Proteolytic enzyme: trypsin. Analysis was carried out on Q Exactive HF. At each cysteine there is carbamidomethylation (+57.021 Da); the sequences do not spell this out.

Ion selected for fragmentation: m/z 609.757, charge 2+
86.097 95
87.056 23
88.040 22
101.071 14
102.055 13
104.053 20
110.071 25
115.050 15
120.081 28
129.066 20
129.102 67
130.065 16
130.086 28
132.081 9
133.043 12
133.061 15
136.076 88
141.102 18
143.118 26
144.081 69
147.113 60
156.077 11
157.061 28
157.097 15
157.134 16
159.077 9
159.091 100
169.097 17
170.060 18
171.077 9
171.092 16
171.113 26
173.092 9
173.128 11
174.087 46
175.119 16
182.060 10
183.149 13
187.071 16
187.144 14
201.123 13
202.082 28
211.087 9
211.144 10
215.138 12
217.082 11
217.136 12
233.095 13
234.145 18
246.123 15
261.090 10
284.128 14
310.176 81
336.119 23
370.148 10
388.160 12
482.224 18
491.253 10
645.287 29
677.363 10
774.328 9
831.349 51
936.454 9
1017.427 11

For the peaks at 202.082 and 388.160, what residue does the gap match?
The gap comes to 186.078. The residue that fits is tryptophan (W), residue mass 186.079.

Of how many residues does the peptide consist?
It has 10 residues.

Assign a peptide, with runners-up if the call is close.
NSWGEYGDYK 99%

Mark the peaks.
* 147.113 = y1 +K
* 310.176 = y2 +Y
* 482.224 = y4 +GD
* 645.287 = y5 +Y
* 774.328 = y6 +E
* 831.349 = y7 +G
* 1017.427 = y8 +W
* 202.082 = b2 +NS
* 388.160 = b3 +W
* 129.102 = y1-H2O
* 130.086 = y1-NH3
* 370.148 = b3-H2O
* 87.056 = a1
* 174.087 = a2
* 336.119 = internal-YGD
* 88.040 = immonium D
* 102.055 = immonium E
* 136.076 = immonium Y
* 159.091 = immonium W

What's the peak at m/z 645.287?
What appears at m/z 645.287 is y5, namely the last 5 residues (YGDYK), charge 1+.

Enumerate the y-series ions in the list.
y1, y2, y4, y5, y6, y7 and y8.